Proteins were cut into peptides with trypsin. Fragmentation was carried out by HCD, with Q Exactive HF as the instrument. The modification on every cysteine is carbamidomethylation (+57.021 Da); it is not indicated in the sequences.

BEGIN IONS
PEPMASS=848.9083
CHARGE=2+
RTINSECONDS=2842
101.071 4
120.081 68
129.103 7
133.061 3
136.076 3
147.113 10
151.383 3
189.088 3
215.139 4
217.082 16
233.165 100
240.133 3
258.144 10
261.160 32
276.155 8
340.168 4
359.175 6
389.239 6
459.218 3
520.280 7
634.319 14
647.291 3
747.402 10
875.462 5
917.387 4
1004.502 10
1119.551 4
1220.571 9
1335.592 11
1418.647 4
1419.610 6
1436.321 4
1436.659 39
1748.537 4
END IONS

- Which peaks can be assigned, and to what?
  y1: 147.113
y2: 276.155
y3: 389.239
y4: 520.280
y5: 634.319
y6: 747.402
y7: 875.462
y8: 1004.502
y9: 1119.551
y10: 1220.571
y11: 1335.592
y12: 1436.659
b2: 261.160
y1-H2O: 129.103
y2-H2O: 258.144
y12-H2O: 1418.647
y12-NH3: 1419.610
b4-H2O: 459.218
a2: 233.165
internal-TD-CO: 189.088
internal-IT: 215.139
internal-TD: 217.082
internal-INM: 359.175
imm. Q: 101.071
imm. F: 120.081

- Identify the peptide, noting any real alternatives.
  FITDTDEQINMIEK
Confidence: very strong, 99%

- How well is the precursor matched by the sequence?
  Calculation gives m/z 848.9086, hence an error of -0.3 ppm.